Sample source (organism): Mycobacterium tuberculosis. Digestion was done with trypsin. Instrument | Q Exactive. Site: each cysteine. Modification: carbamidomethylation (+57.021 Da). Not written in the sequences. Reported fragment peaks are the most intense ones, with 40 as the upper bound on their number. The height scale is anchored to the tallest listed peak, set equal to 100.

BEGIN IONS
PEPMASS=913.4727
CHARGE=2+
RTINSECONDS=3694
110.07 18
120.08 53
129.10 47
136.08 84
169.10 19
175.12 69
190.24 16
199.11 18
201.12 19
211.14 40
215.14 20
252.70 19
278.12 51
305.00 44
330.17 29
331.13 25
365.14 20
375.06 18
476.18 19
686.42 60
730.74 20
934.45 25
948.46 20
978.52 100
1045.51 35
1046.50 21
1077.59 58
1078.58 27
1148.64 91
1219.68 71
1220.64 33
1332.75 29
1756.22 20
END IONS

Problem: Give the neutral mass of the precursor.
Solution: Taking the proton mass 1.00728 off the m/z and then multiplying by 2 gives 1824.931 Da.

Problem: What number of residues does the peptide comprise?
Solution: Residue count: 16.

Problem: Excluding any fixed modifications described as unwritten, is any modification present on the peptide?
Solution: None to report.

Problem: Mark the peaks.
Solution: 175.12 is y1, 686.42 is y6, 978.52 is y8, 1077.59 is y9, 1148.64 is y10, 1219.68 is y11, 1332.75 is y12, 278.12 is b2, 365.14 is b3, 476.18 is b4-18, 211.14 is internal PL, 215.14 is internal LT, 330.17 is internal SEL, 136.08 is imm Y

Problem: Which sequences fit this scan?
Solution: YNSELAAVYEPLLTSR - confident